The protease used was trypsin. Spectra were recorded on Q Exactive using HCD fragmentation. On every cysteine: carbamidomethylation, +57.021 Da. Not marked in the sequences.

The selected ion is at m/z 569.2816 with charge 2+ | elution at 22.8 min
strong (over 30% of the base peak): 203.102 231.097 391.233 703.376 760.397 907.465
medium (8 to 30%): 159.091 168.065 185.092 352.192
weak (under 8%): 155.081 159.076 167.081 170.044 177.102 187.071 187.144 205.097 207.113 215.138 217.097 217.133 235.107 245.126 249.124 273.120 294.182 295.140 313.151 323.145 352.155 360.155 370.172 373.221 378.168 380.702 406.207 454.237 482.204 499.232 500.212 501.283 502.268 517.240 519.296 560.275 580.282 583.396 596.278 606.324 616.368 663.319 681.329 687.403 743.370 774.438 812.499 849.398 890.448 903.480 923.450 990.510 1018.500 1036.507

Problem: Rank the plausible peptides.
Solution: TEFGPSQPFK, 99%

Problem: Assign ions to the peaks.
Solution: 294.18 is y2, 391.23 is y3, 519.30 is y4, 606.32 is y5, 703.38 is y6, 352.19 is y6++, 760.40 is y7, 380.70 is y7++, 907.47 is y8, 454.24 is y8++, 1036.51 is y9, 231.10 is b2, 378.17 is b3, 373.22 is y3-H2O, 501.28 is y4-H2O, 502.27 is y4-NH3, 743.37 is y7-NH3, 890.45 is y8-NH3, 1018.50 is y9-H2O, 360.16 is b3-H2O, 203.10 is a2, 560.28 is p-H2O++, 155.08 is internal GP, 167.08 is internal PS-H2O, 177.10 is internal FG-CO, 185.09 is internal PS, 205.10 is internal FG, 217.13 is internal PF-CO, 245.13 is internal PF, 295.14 is internal PSQ-H2O, 313.15 is internal PSQ, 370.17 is internal GPSQ

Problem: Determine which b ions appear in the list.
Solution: b2 and b3.